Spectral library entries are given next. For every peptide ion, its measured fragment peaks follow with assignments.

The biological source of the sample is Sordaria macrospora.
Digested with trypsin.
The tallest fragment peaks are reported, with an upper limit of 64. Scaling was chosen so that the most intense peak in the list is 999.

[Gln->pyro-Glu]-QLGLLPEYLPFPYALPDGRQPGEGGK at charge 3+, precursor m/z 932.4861
[1785.8992:999] y17 | [1541.7692:793] y15 | [367.2339:585] a4 | [395.2285:515] b4 | [1097.5298:505] y11 | [1145.0701:453] | [390.1653:436] internal-PEY | [227.1025:223] internal-PE | [885.4484:221] y9 | [1898.9633:213] y18 |
[503.2490:191] internal-LPEY | [1144.5811:142] y21++ | [893.9507:139] | [1145.5562:130] | [475.2539:122] | [1210.6208:89] y12 | [1688.8237:82] y16 | [508.3151:81] b5 | [689.3627:81] internal-PFPYAL | [1281.6343:75] y13 |
[1032.0297:71] | [544.2701:70] y6 | [332.1593:62] internal-PYA | [747.3666:60] internal-PEYLPF | [1211.6006:57] | [576.2795:56] internal-PFPYA | [1787.8507:55] | [199.1036:48] | [1079.5201:42] y11-H2O | [217.1339:38] internal-PF-CO |
[445.2423:38] internal-PYAL | [719.3655:35] | [1524.7286:32] y15-NH3 | [1282.6567:29] | [301.8393:28] | [1745.8385:26] | [1031.4950:25] | [763.7115:23] | [1543.7338:22] | [549.2781:22] y11++ |
[1768.8613:22] y17-NH3 | [1191.5896:21] | [340.1859:21] internal-LPE | [1444.7197:20] y14 | [417.2493:18] | [261.1551:18] y3 | [1658.8247:18] | [245.1280:17] internal-PF | [661.3666:17] | [1898.9896:17] |
[1403.6814:16] | [600.3062:15] internal-PEYLP | [1017.2523:14] | [1154.5420:14] | [233.1277:13] | [480.3121:13] | [1242.5881:13] | [762.8851:12] y15-NH3++ | [1080.7742:12] | [342.1795:12] internal-PFP |
[720.3833:11]
Certainty: confident, 99%

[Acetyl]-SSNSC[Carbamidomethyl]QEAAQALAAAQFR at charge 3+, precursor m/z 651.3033
[663.3573:999] y6 | [592.3195:660] y5 | [776.4406:520] y7 | [847.4800:396] y8 | [521.2816:355] y4 | [200.1026:162] internal-AQ | [975.5402:142] y9 | [418.1534:106] b4 | [889.2958:98] b8-NH3 | [175.1190:91] y1 |
[450.2446:87] y3 | [835.2875:83] b7 | [199.0714:79] b2-H2O | [817.2612:78] | [202.0822:77] internal-SN | [960.3456:75] b9-NH3 | [1046.5710:71] y10 | [322.1871:64] y2 | [1159.4323:61] b11-NH3 | [271.1384:59] internal-AAQ |
[1118.6011:59] | [185.1287:59] internal-AL | [313.1144:51] b3-H2O | [157.1335:49] internal-AL-CO | [760.2633:43] | [445.1552:43] | [689.2222:42] b6-NH3 | [305.1604:42] y2-NH3 | [258.1080:39] internal-QE | [295.1036:39] |
[331.1249:38] b3 | [836.2769:37] | [136.0748:35] | [143.0814:33] internal-AA | [301.7888:30] | [329.1467:30] internal-QEA | [871.2919:30] | [315.1767:28] | [799.2581:28] | [1246.6393:26] y12 |
[777.2906:26] | [579.7278:25] | [959.3426:25] b9-H2O | [848.3196:25] | [489.1798:25] | [888.3262:24] | [1177.4553:23] | [906.3291:22] b8 | [159.0920:21] | [400.1394:21] |
[1160.4202:19] | [560.1818:19] b5-H2O | [870.3004:19] | [289.0941:18] internal-C[Carbamidomethyl]Q | [570.7220:18] | [342.1794:18] internal-AAQA | [444.6599:18] | [561.1653:18] b5-NH3 | [927.4270:17] | [759.2735:17] |
[658.3516:16] | [1117.6123:16] y11 | [742.2583:16] | [1590.9863:16]
Certainty: confident, 99%

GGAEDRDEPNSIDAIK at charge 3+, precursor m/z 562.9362
[136.0757:999] | [830.3273:843] b8 | [802.3304:434] a8 | [646.3748:416] y6 | [147.1129:408] y1 | [446.2606:374] y4 | [141.0655:338] | [760.4211:306] y7 | [857.4708:291] y8 | [129.1023:252] y1-H2O |
[130.0865:244] y1-NH3 | [640.2855:240] | [701.2842:233] b7 | [1214.5560:223] | [331.2331:220] y3 | [516.2030:212] internal-EDRD | [212.1027:190] internal-PN | [186.0874:178] b3 | [751.3609:170] y13++ | [559.3413:165] y5 |
[716.2828:159] | [159.0915:148] | [840.4427:134] y8-NH3 | [1242.5132:129] | [260.1964:127] y2 | [429.2382:126] y8++ | [1572.7432:120] y14 | [199.0716:112] | [197.7289:105] | [259.1221:98] |
[245.0762:95] internal-ED | [608.2834:91] | [227.0646:81] internal-ED-H2O | [686.8334:72] y12++ | [742.8423:70] y13-NH3++ | [645.2445:70] | [773.3073:70] | [387.1889:68] internal-SIDA | [743.3953:62] y7-NH3 | [1171.4874:59] |
[294.1492:59] | [1113.4805:55] | [639.7845:55] | [742.3530:55] y13-H2O++ | [201.0865:54] internal-AE | [1003.3873:51] | [527.2507:51] | [927.3893:50] b9 | [126.4362:49] | [427.1927:48] |
[173.1279:47] | [587.2393:45] | [401.1745:45] internal-EDR | [510.2162:44] | [534.7375:44] | [300.1556:44] internal-IDA | [629.3147:42] y11++ | [126.4172:42] | [129.0662:41] internal-GA | [751.8506:41] |
[173.0918:41] internal-AE-CO | [800.3416:40] | [181.0602:38] | [798.3414:38]
Certainty: confident, 99%

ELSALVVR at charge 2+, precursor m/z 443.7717
[644.4081:999] y6 | [486.3393:840] y4 | [215.1389:824] a2 | [373.2550:790] y3 | [197.1282:403] | [86.0966:390] imm(L/I) | [274.1867:321] y2 | [557.3752:320] y5 | [175.1186:308] y1 | [312.1541:241] b3-H2O |
[365.1805:221] | [337.1857:201] | [383.1913:171] b4-H2O | [225.1229:155] b2-H2O | [131.0817:154] internal-SA-CO | [294.1436:140] | [159.0761:139] internal-SA | [243.1331:110] b2 | [272.1603:93] internal-LSA | [102.0551:83] a1 |
[257.1610:69] y2-NH3 | [199.1809:66] | [371.2318:65] | [484.3227:61] | [355.1975:54] | [129.1023:50] | [72.0811:50] imm(V) | [185.1648:48] internal-LV-CO | [243.6741:48] y4++ | [185.1284:47] internal-AL |
[213.1588:45] internal-LV | [141.0658:43] internal-SA-H2O | [157.1333:43] internal-AL-CO | [201.1230:40] internal-LS | [129.0661:40] | [84.0446:37] imm(E-H2O) | [70.0650:30] | [583.3935:27] | [197.2230:26] | [356.2286:24] y3-NH3 |
[496.2721:22] b5-H2O | [660.3644:22] | [170.1175:22] | [199.1448:19] internal-VV | [333.7178:19] | [757.4896:19] y7 | [626.4026:18] y6-H2O | [158.0921:18] y1-NH3 | [126.4388:17] | [113.0711:17] |
[120.0809:17] | [284.1613:17] | [173.1288:14] internal-LS-CO | [254.1502:14] internal-LSA-H2O | [219.1153:14] | [459.1542:13] | [353.2159:12] | [425.7592:12] | [337.1450:11] | [346.3160:11] |
[88.0399:11] | [197.2032:10]
Certainty: confident, 99%

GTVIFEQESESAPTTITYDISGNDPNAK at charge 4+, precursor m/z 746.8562
[802.3698:999] y8 | [429.2459:813] y4 | [715.3376:587] y7 | [240.1344:391] b3-H2O | [1294.5911:310] y12 | [792.3794:270] | [1030.4805:246] y10 | [282.1450:193] internal-PTT-H2O | [1193.5422:181] y11 | [915.4524:155] y9 |
[258.1464:135] b3 | [380.1470:120] internal-TYD | [1260.5684:114] b12-H2O | [904.4421:112] b8 | [371.2314:112] b4 | [544.2736:89] y5 | [264.1347:88] | [300.1557:85] internal-PTT | [496.2791:84] | [1189.5372:83] b11-H2O |
[413.2392:82] internal-PTTI | [658.3184:80] y6 | [774.3705:76] | [1063.4788:72] | [785.3489:71] y8-NH3 | [237.1241:70] | [514.2914:69] | [1706.8177:69] y16 | [1278.5802:64] b12 | [279.0981:59] internal-YD |
[343.2342:59] a4 | [659.3396:56] | [412.2183:55] y4-NH3 | [629.3221:54] | [258.1099:53] internal-EQ | [395.2330:52] | [534.2252:50] | [385.2437:48] | [647.3264:47] | [218.1498:47] y2 |
[240.0990:45] internal-EQ-H2O | [518.2953:45] b5 | [277.1181:43] internal-FE | [286.1035:43] | [656.2622:42] | [887.4298:42] | [1102.5000:42] b10-H2O | [500.2852:38] b5-H2O | [1508.7136:38] y14 | [456.1724:36] |
[212.1032:35] internal-PN | [283.1429:33] | [890.3470:33] | [845.3928:32] | [207.1105:32] | [332.1917:30] y3 | [405.1758:30] internal-FEQ | [490.3060:29] a5 | [973.4567:29] b9-H2O | [732.2828:28] |
[672.2472:28] | [298.1774:27] | [217.0822:27] internal-ES | [877.4264:24]
Certainty: confident, 99%